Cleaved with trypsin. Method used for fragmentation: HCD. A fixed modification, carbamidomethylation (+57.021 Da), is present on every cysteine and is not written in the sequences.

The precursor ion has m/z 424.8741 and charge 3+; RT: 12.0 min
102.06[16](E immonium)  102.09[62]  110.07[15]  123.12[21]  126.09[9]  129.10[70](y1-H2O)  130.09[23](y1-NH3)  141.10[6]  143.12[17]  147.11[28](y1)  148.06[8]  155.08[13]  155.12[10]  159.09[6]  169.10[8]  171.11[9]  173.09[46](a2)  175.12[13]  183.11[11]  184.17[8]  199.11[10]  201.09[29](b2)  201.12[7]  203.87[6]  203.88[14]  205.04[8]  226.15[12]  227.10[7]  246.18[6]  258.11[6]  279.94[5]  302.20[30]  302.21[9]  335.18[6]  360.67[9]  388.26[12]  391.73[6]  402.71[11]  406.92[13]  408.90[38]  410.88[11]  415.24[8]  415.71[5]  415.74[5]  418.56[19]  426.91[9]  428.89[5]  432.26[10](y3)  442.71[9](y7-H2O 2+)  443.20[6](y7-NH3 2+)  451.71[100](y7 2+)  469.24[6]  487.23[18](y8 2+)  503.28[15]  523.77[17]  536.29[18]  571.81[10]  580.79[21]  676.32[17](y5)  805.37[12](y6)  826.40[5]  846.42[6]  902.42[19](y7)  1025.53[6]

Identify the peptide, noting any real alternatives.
{"AEVAPEEDERK": "very strong"}

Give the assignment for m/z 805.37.
Assignment for m/z 805.37: y6, i.e. the last 6 residues (EEDERK), charge 1+.

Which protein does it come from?
Cyclic AMP-dependent transcription factor ATF-3 (ATF3, P18847), residues 79 to 89.